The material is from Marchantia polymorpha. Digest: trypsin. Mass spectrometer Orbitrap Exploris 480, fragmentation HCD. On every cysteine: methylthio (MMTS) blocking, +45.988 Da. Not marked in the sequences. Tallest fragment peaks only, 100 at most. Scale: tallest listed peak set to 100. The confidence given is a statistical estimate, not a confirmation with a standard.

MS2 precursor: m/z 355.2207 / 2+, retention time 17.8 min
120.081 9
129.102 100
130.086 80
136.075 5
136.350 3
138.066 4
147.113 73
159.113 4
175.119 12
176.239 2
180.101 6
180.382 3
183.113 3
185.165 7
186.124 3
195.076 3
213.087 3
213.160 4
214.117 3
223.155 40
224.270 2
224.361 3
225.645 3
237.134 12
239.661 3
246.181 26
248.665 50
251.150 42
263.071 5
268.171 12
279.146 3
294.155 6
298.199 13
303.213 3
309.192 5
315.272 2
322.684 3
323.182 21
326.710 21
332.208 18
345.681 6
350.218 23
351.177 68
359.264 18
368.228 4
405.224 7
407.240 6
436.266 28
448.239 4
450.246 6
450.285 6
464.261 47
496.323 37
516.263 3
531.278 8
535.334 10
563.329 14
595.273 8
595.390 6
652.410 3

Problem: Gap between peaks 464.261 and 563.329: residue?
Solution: Spacing 99.068 -> valine (V), residue mass 99.068.

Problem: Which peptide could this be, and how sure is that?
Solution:
- GGVHIVK | 99%

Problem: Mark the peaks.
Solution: 129.102 y1-H2O; 130.086 y1-NH3; 147.113 y1; 185.165 int IV-CO; 186.124 a3; 213.160 int IV; 214.117 b3; 223.155 int HI-CO; 237.134 int VH; 246.181 y2; 248.665 y4++; 251.150 int HI; 294.155 int GVH; 298.199 y5++; 323.182 a4; 326.710 y6++; 350.218 int VHI; 351.177 b4; 359.264 y3; 407.240 int GVHI; 436.266 a5; 464.261 b5; 496.323 y4; 535.334 a6; 563.329 b6; 595.390 y5; 652.410 y6

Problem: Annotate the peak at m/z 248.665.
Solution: m/z 248.665 is assigned as y4++, that is, the last 4 residues (HIVK), charge 2+.

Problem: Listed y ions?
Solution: y1, y2, y3, y4, y5 and y6.